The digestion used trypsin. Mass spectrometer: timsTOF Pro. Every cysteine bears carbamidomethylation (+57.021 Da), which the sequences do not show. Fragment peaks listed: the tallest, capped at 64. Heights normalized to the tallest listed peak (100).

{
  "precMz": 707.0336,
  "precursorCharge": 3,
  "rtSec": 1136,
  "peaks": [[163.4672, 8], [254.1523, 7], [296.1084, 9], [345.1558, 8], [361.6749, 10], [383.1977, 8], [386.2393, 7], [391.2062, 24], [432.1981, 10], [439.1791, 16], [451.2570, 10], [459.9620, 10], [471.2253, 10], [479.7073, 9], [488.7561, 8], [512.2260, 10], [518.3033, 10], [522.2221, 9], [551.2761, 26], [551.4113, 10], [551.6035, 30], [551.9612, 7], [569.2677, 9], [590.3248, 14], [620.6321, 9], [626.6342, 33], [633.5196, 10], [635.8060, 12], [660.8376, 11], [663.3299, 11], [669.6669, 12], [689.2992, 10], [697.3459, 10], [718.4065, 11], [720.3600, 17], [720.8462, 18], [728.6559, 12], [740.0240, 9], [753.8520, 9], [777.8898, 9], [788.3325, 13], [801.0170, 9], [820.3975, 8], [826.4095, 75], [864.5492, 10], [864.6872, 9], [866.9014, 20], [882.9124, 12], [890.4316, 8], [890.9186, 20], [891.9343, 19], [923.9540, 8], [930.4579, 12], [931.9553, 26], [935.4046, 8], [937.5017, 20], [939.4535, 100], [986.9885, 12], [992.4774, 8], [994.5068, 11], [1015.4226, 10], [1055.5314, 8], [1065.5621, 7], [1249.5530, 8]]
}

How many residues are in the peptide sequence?
It has 18 residues.

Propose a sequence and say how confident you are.
LKPEPDTLCAEFKADEKK
Estimated probability: 99%
Could also be: none

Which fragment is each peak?
- 590.3248: y5
- 718.4065: y6
- 994.5068: y8
- 1065.5621: y9
- 720.3600: y12^2
- 777.8898: y13^2
- 826.4095: y14^2
- 890.9186: y15^2
- 939.4535: y16^2
- 626.6342: y16^3
- 391.2062: b7^2
- 986.9885: b17^2
- 386.2393: y3-18
- 488.7561: y8-18^2
- 660.8376: y11-18^2
- 930.4579: y16-18^2
- 451.2570: b4-17
- 663.3299: b6-17
- 439.1791: int(PEPD)